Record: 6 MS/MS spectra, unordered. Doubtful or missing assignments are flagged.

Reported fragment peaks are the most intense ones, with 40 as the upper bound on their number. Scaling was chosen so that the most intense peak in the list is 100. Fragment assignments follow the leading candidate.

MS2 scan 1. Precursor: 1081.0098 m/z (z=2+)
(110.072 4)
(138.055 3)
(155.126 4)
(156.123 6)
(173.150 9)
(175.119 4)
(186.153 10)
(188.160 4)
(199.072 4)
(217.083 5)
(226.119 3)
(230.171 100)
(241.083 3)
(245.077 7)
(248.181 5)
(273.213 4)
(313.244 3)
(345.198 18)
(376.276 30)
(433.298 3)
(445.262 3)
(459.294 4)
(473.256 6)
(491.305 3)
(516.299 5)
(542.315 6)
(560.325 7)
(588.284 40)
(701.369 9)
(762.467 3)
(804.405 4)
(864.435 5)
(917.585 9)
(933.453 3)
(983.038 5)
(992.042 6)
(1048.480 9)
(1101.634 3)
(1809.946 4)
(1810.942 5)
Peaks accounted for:
* 376.276 = y1 +K(+229.16)
* 491.305 = y2 +D
* 345.198 = b1 +(+229.16)-D
* 473.256 = b2 +Q
* 588.284 = b3 +D
* 701.369 = b4 +L
* 864.435 = b5 +Y
* 560.325 = y3-H3PO4
* 917.585 = y4-H3PO4
* 933.453 = b6-H3PO4
* 1048.480 = b7-H3PO4
* 445.262 = a2
* 230.171 = intact tag
Suggested sequence: (+229.16)-DQDLYS(+79.97)DK(+229.16)S(+79.97)DK(+229.16)
Match probability: 0.99
Close rivals: none found
Chemical formula: C78[13C]12H146N17[15N]3O36P2; Precursor mass error: +2.5 ppm; From protein: Oxysterol-binding protein-related protein 8 (Osbpl8, B9EJ86); Protein positions: 323-333; Precursor neutral mass: 2160.005 Da

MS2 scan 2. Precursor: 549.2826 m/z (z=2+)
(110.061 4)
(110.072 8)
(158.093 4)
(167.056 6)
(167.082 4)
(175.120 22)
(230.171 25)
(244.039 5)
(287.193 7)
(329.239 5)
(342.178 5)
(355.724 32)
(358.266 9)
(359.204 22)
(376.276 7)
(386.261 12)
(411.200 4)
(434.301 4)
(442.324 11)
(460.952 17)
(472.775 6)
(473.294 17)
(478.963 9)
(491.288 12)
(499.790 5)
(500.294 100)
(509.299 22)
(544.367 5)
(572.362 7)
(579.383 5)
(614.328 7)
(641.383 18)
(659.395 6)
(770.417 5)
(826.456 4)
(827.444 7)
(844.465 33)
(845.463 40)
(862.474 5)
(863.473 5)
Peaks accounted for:
* 175.120 = y1 +R
* 359.204 = y3 +SP
* 386.261 = b1 +(+229.16)-R
* 473.294 = b2 +S
* 572.362 = b3 +V
* 158.093 = y1-NH3
* 342.178 = y3-NH3
* 614.328 = y6-H3PO4
* 641.383 = b4-H3PO4
* 358.266 = a1
* 544.367 = a3
* 500.294 = parent-H3PO4 2+
* 230.171 = intact tag
Suggested sequence: (+229.16)-RSVS(+79.97)SPR
Match probability: 0.70
Close rivals: (+229.16)-RSVSS(+79.97)PR (confidence 0.15)
Too few site-determining ions to place the modification firmly.
From protein: Serine/arginine repetitive matrix protein 2 (Srrm2, Q8BTI8); Protein positions: 1702-1708; Precursor neutral mass: 1096.551 Da

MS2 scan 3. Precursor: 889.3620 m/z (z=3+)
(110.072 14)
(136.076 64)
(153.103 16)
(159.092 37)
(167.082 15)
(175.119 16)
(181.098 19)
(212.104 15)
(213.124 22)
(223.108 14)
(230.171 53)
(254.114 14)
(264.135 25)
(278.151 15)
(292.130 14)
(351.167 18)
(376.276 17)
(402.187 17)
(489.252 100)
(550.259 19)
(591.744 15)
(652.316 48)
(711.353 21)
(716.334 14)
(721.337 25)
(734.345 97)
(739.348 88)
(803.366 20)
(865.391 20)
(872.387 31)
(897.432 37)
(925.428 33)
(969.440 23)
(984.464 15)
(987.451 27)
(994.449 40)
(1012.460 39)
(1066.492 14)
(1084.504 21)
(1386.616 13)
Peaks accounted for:
* 175.119 = y1 +R
* 550.259 = y5
* 734.345 = y7 +PS
* 591.744 = y11 2+
* 489.252 = b3 +(+229.16)-GSD
* 652.316 = b4 +Y
* 739.348 = b5 +S
* 925.428 = b6 +W
* 1012.460 = b7 +S
* 716.334 = y7-H2O
* 803.366 = y8-H3PO4
* 402.187 = y8-H3PO4 2+
* 987.451 = y10-H3PO4
* 1084.504 = y11-H3PO4
* 721.337 = b5-H2O
* 994.449 = b7-H2O
* 1386.616 = b10-H3PO4
* 711.353 = a5
* 897.432 = a6
* 984.464 = a7
* 264.135 = int. YQ-CO
* 292.130 = int. YQ
* 136.076 = imm. Y
* 159.092 = imm. W
* 230.171 = intact tag
Suggested sequence: (+229.16)-GSDYSWSYQT(+79.97)PPSS(+79.97)PSSSNSR
Match probability: 0.90
Close rivals: none found
Chemical formula: C104[13C]4H159N28[15N]O46P2; Precursor mass error: +2.5 ppm; From protein: Protein MTSS 2 (Mtss2, Q6P9S0); Protein positions: 248-268; Precursor neutral mass: 2665.064 Da

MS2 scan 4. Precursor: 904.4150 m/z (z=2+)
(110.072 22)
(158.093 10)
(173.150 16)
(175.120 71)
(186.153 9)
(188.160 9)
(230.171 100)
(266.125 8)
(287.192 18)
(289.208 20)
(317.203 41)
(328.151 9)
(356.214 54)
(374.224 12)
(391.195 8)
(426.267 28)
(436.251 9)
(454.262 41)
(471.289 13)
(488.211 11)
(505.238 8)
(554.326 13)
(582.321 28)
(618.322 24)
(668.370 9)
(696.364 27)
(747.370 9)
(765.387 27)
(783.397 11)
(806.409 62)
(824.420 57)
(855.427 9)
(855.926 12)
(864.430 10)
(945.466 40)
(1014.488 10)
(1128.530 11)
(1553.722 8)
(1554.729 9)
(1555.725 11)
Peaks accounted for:
* 175.120 = y1 +R
* 391.195 = y3 +TD
* 505.238 = y4 +N
* 618.322 = y5 +L
* 747.370 = y6 +E
* 945.466 = y8 +PT
* 317.203 = b1 +(+229.16)-S
* 454.262 = b2 +H
* 582.321 = b3 +Q
* 696.364 = b4 +N
* 158.093 = y1-NH3
* 488.211 = y4-NH3
* 1014.488 = y9-H3PO4
* 1128.530 = y10-H3PO4
* 436.251 = b2-H2O
* 765.387 = b5-H3PO4
* 289.208 = a1
* 426.267 = a2
* 554.326 = a3
* 668.370 = a4
* 855.427 = parent-H3PO4 2+
* 266.125 = int. HQ
* 328.151 = int. PTE
* 110.072 = imm. H
* 230.171 = intact tag
* 855.926 = parent-H3PO4 2+ isotope
Suggested sequence: (+229.16)-SHQNS(+79.97)PTELNTDR
Match probability: 0.95
Close rivals: none found
Chemical formula: C67[13C]4H116N22[15N]O30P; Precursor mass error: +3.0 ppm; From protein: Retinoblastoma-like protein 2 (Rbl2, Q64700); Protein positions: 942-954; Precursor neutral mass: 1806.815 Da

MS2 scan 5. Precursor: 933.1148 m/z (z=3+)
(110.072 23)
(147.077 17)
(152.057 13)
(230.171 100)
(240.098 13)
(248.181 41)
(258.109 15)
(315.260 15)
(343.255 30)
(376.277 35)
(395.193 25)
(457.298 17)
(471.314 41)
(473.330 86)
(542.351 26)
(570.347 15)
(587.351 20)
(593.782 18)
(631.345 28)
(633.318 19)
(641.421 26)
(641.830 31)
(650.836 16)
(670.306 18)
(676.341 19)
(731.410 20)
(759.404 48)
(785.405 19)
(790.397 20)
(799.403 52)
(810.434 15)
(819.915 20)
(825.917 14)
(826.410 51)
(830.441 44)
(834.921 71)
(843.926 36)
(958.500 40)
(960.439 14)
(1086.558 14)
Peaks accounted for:
* 376.277 = y1 +K(+229.16)
* 473.330 = y2 +P
* 343.255 = b1 +(+229.16)-I
* 471.314 = b2 +Q
* 631.345 = b3 +C(+57.02)
* 759.404 = b4 +Q
* 830.441 = b5 +A
* 958.500 = b6 +Q
* 1086.558 = b7 +Q
* 542.351 = y3-H3PO4
* 641.421 = y4-H3PO4
* 315.260 = a1
* 731.410 = a4
* 230.171 = intact tag
Suggested sequence: (+229.16)-IQC(+57.02)QAQQENLSGNNDEVS(+79.97)PK(+229.16)
Match probability: 0.99
Close rivals: none found
Chemical formula: C106[13C]8H188N31[15N]2O44PS; Precursor mass error: +2.5 ppm; From protein: Serine/threonine-protein kinase ATR (Atr, Q9JKK8); Protein positions: 414-433; Precursor neutral mass: 2796.323 Da

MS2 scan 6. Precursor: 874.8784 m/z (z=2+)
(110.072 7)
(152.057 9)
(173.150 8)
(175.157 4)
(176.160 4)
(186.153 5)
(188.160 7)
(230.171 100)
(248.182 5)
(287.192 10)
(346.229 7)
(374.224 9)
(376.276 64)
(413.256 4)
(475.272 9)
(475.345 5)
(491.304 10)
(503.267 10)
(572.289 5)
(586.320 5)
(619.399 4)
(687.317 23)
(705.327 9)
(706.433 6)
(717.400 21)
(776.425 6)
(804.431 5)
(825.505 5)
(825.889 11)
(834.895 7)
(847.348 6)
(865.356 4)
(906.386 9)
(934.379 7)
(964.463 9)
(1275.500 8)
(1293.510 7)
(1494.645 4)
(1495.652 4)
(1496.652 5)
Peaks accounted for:
* 376.276 = y1 +K(+229.16)
* 491.304 = y2 +D
* 717.400 = y4 +PE
* 804.431 = y5 +S
* 964.463 = y6 +C(+57.02)
* 287.192 = b1 +(+229.16)-G
* 374.224 = b2 +S
* 503.267 = b3 +E
* 572.289 = b4-H3PO4
* 687.317 = b5-H3PO4
* 847.348 = b6-H3PO4
* 934.379 = b7-H3PO4
* 1275.500 = b10-H3PO4
* 346.229 = a2
* 475.272 = a3
* 825.889 = parent-H3PO4 2+
* 230.171 = intact tag
Suggested sequence: (+229.16)-GSES(+79.97)DC(+57.02)SPEDK(+229.16)
Match probability: 0.90
Close rivals: (+229.16)-GSESDC(+57.02)S(+79.97)PEDK(+229.16) (confidence 0.10)
Too few site-determining ions to place the modification firmly.
Chemical formula: C61[13C]8H112N15[15N]2O31PS; Precursor mass error: +2.6 ppm; From protein: G patch domain-containing protein 8 (Gpatch8, A2A6A1); Protein positions: 1079-1089; Precursor neutral mass: 1747.742 Da

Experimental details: Species sampled: Mus musculus. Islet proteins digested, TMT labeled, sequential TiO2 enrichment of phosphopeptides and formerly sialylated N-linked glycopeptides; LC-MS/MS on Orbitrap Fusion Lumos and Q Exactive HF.